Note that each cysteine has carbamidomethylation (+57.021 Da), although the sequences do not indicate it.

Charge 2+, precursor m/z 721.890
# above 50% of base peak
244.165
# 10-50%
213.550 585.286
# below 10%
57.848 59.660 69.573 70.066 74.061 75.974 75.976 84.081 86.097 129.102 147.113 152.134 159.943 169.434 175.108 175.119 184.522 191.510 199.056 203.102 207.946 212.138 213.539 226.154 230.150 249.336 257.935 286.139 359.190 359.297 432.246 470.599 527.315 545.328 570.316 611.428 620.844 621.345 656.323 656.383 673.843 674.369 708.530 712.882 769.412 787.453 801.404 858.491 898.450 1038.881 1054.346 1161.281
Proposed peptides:
#1 TTTKLELAPEDPK [very high]
PTMs: none
Calculated monoisotopic mass: 1441.7664 Da
Backbone bonds with an ion: 10 of 12
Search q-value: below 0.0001
Source protein: Acetyltransferase component of pyruvate dehydrogenase complex (CNAG_01120, J9VNN1)
Precursor neutral mass: 1441.765 Da
Peak identities:
147.113,y1
244.165,y2
359.190,y3
585.286,y5
656.323,y6
769.412,y7
898.450,y8
570.316,y10 2+
620.844,y11 2+
203.102,b2
432.246,b4
545.328,b5
674.369,b6
787.453,b7
858.491,b8
129.102,y1-H2O
226.154,y2-H2O
286.139,b3-H2O
527.315,b5-H2O
74.061,a1
175.108,a2
712.882,precursor-H2O 2+
212.138,int. TK-H2O
230.150,int. TK
70.066,immonium P
84.081,immonium K-NH3
86.097,immonium L/I
621.345,y11 2+ M+1

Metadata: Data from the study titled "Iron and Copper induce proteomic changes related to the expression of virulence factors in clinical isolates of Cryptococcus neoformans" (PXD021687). Origin (species): Cryptococcus neoformans VNI. Experimental condition: strain: clinical isolate 2807 (VNI); material: cytoplasmic protein extract of yeast cells; medium: minimal medium. The digest was prepared with trypsin. Instrument used: Q Exactive HF.